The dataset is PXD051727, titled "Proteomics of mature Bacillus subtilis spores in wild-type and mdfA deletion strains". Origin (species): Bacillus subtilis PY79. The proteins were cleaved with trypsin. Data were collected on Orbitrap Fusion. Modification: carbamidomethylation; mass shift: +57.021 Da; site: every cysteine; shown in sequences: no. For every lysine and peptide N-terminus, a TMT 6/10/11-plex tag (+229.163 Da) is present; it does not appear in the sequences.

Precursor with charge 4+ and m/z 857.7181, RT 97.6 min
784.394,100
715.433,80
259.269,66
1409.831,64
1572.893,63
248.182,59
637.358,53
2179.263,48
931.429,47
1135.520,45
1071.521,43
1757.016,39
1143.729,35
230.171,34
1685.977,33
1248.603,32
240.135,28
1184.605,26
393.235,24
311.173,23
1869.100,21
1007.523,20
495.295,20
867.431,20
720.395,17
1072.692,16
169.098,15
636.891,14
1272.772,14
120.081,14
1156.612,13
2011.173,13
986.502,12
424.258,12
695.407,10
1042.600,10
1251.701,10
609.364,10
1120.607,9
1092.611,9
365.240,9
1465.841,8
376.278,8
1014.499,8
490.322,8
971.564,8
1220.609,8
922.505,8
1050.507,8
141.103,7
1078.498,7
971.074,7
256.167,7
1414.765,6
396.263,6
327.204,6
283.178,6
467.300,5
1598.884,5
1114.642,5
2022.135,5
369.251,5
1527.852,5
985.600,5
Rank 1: YPFM[+15.9949]M[+15.9949]FGLPAAALAIYHEAKPQNK - high
Modified residues: oxidation on M4 and oxidation on M5
Formula: C152[13C]12H250N33[15N]3O39S2
Intensity explained: 74%
Source protein: PTS system glucose-specific EIICBA component (ptsG, P20166)
Location: 288-311
Neutral mass: 3426.843 Da
Order not fixed by the main ion series: P2-F3, P9-A11, A12-L13, P21-Q22
Explained peaks:
120.081,immonium F
141.103,int. PA-CO
169.098,int. PA
230.171,whole tag
240.135,int. PAA
256.167,int. AAL
311.173,int. PAAA
327.204,int. AAAL
365.240,a1
369.251,int. ALAI
376.278,y1
393.235,b1
424.258,int. PAAAL
490.322,y2
495.295,int. PAAALA
609.364,a3
636.891,y7++
637.358,b3
695.407,int. HEAK
715.433,y4
720.395,b4-CH4SO
784.394,b4
867.431,b5-CH4SO
931.429,b5
971.074,y13++
1014.499,b6-CH4SO
1050.507,a6
1071.521,b7-CH4SO
1072.692,y5
1078.498,b6
1135.520,b7
1143.729,y6
1184.605,b8-CH4SO
1220.609,a8
1248.603,b8
1272.772,y7
1409.831,y8
1572.893,y9
1685.977,y10
1757.016,y11